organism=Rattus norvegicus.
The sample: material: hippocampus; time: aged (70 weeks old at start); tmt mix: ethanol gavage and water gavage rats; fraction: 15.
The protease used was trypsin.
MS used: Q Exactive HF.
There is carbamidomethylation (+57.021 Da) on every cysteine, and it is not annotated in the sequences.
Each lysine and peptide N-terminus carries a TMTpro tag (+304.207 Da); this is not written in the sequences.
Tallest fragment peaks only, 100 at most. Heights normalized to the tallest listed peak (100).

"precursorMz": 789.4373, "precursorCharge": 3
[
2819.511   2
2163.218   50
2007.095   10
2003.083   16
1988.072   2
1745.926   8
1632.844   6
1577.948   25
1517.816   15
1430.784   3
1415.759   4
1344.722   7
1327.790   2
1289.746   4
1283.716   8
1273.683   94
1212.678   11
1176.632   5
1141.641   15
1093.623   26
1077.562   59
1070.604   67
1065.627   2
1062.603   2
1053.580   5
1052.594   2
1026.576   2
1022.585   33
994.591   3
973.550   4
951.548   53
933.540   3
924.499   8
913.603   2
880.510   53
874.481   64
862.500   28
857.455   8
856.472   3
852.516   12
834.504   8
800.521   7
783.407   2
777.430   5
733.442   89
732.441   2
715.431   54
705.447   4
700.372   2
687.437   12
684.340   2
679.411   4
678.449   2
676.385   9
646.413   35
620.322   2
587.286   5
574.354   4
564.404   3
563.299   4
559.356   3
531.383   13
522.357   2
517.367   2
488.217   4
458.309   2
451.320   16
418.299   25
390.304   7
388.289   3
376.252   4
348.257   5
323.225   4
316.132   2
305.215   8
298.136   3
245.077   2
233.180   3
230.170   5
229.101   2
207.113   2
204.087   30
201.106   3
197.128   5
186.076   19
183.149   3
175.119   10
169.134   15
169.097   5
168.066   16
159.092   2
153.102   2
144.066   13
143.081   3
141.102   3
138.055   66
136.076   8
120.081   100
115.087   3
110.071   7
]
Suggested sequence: ILDSFAAAPVPMSTAVLR and O-linked sugar of composition HexNAc1 (+203.079 Da), position not fixed by the fragments
Certainty: 0.90
Assignments: 175.119: y1, 458.309: y4, 559.356: y5, 777.430: y7, 874.481: y8, 973.550: y9, 1070.604: y10, 1141.641: y11, 1212.678: y12, 1283.716: y13, 1430.784: y14, 1632.844: y16, 1745.926: y17, 418.299: b1, 531.383: b2, 646.413: b3, 733.442: b4, 880.510: b5, 951.548: b6, 1022.585: b7, 1093.623: b8, 1289.746: b10, 856.472: y8-H2O, 857.455: y8-NH3, 1052.594: y10-H2O, 1053.580: y10-NH3, 715.431: b4-H2O, 862.500: b5-H2O, 933.540: b6-H2O, 390.304: a1, 705.447: a4, 852.516: a5, 994.591: a7, 1065.627: a8, 138.055: ox HexNAc fragment, 144.066: ox HexNAc fragment, 168.066: ox HexNAc-2H2O, 186.076: ox HexNAc-H2O, 204.087: ox HexNAc, 2163.218: Y0, 115.087: int(AA-CO), 141.102: int(AP-CO), 143.081: int(AA), 169.097: int(AP), 169.134: int(PV-CO), 197.128: int(PV), 201.106: int(PM-CO), 229.101: int(PM), 316.132: int(PMS), 488.217: int(PMSTA), 587.286: int(PMSTAV), 120.081: imm(F), 305.215: intact tag